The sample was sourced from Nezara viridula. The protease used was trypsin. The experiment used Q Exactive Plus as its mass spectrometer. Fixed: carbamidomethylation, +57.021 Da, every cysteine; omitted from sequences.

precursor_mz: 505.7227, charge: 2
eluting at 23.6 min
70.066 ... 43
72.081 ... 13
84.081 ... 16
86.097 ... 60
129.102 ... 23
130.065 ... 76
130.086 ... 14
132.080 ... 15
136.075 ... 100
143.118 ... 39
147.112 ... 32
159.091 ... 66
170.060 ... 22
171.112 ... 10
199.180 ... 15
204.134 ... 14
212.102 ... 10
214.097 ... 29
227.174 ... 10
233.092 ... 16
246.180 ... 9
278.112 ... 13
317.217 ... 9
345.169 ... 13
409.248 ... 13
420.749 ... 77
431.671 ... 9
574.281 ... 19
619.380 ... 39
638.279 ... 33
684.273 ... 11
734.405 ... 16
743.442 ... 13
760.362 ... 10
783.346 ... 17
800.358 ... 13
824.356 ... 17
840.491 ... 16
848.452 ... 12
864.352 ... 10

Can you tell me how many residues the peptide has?
Number of residues: 7.

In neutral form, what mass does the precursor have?
1009.431 Da [(m/z − 1.00728) × 2].

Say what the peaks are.
159.091: Imm-W
638.279: y5
147.112: y1
129.102: y1-H2O
574.281: y5-CH4SO
824.356: y6
84.081: Imm-K-NH3
130.086: y1-NH3
345.169: a2
760.362: y6-CH4SO

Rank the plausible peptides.
WWNTM(ox)EK
Assignment confidence: very strong
Another precursor seems to contribute: YNDPIYVK/2 at m/z 506.26, with y2 246.180, b2 278.112, y3 409.248, y5 619.380, y6 734.405, y7 848.452